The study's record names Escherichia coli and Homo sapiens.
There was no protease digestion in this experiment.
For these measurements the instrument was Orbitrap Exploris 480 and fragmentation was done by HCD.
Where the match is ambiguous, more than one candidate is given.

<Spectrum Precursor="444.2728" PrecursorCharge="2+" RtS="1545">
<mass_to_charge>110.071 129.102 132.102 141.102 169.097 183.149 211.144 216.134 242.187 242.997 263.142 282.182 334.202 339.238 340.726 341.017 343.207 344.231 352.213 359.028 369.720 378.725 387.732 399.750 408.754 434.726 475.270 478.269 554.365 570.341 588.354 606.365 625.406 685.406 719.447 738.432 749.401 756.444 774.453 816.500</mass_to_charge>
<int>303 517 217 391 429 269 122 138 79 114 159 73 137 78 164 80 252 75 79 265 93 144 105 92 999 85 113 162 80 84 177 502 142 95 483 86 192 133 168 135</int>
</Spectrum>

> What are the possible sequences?
APLKSKMI
Confidence: confident, 99%
Close rivals: -

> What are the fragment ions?
132.102,y1
141.102,a2
169.097,b2
183.149,PL-CO internal
211.144,PL internal
216.134,KS internal
242.187,LK internal
263.142,y2
282.182,b3
339.238,PLK internal
344.231,KSK internal
369.720,b7-H2O(2+)
378.725,b7(2+)
399.750,y7-H2O(2+)
408.754,y7(2+)
475.270,KSKM internal
478.269,y4
554.365,PLKSK internal
588.354,y5-H2O
606.365,y5
625.406,b6
685.406,PLKSKM internal
719.447,y6
738.432,b7-H2O
756.444,b7
816.500,y7